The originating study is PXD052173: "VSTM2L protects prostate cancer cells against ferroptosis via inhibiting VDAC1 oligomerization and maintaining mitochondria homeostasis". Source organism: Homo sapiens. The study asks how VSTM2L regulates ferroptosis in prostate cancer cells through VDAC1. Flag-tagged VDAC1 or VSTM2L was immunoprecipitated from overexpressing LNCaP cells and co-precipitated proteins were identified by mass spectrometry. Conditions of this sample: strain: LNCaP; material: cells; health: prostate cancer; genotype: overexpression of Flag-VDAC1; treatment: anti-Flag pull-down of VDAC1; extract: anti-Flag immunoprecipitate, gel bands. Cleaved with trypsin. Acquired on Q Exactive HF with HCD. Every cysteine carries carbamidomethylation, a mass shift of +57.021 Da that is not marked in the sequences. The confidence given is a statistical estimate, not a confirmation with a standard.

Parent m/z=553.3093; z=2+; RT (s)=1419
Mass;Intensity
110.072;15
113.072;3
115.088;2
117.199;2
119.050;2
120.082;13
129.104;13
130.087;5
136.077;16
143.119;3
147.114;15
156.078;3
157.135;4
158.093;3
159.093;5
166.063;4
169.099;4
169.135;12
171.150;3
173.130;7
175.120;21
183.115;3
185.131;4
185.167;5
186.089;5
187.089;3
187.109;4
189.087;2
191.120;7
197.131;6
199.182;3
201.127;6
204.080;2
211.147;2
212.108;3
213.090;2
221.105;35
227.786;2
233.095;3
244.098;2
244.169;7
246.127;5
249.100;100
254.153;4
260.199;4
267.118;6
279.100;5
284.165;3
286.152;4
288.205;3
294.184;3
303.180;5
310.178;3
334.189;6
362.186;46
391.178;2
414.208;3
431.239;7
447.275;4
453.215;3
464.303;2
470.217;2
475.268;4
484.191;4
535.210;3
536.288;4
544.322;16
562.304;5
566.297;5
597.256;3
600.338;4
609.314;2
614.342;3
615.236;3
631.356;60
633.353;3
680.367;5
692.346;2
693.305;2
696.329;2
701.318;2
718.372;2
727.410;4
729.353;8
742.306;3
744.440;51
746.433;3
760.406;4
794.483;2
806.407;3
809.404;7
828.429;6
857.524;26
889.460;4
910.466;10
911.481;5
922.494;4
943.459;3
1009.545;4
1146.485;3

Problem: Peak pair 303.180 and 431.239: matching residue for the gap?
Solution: Gap of 128.059 observed, consistent with residue mass 128.059 for glutamine (Q).

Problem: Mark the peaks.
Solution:
- H immonium, 110.07
- y1-17, 158.09
- y1, 175.12
- a2, 221.11
- b2, 249.10
- y2-17, 286.15
- y2, 303.18
- a3, 334.19
- b3, 362.19
- y3-17, 414.21
- y3, 431.24
- a4, 447.28
- b4, 475.27
- y4, 544.32
- b5, 562.30
- y5, 631.36
- y6-17, 727.41
- y6, 744.44
- y7, 857.52

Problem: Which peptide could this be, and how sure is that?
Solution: [Gln->pyro-Glu]-QHLLSLQQR [0.99]

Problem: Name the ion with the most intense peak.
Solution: The ion b2 accounts for m/z 249.100: the first 2 residues (QH), charge 1+.

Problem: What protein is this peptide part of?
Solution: YLP motif-containing protein 1 (YLPM1, P49750), residues 300 to 308.

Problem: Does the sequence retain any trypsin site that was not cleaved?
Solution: No, none.